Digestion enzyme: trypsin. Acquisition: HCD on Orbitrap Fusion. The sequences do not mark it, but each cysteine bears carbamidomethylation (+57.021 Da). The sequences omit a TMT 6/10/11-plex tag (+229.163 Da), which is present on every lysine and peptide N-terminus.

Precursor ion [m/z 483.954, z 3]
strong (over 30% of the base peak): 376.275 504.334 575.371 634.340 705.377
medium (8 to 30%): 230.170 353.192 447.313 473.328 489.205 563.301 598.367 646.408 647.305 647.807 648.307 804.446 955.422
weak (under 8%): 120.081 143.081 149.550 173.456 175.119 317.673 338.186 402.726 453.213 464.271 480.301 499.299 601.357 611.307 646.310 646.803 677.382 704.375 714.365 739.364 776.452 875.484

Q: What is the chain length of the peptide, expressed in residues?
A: 11 residues.

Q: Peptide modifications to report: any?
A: Nope.

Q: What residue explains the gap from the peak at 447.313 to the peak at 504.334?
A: gap=57.021; residue=glycine (G); residue mass=57.021

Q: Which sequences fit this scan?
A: GFEAAVAAGAK 99%

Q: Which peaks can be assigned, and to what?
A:
376.275,y1
447.313,y2
504.334,y3
575.371,y4
646.408,y5
563.301,b3
634.340,b4
705.377,b5
804.446,b6
875.484,b7
677.382,a5
776.452,a6
143.081,internal-AA
120.081,immonium F
230.170,cleaved tag

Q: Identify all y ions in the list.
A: y1, y2, y3, y4 and y5.

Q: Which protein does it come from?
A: Hydroxymethylglutaryl-CoA lyase, mitochondrial (HMGCL, P35914), residues 112 to 122.

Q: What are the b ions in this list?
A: b3, b4, b5, b6 and b7.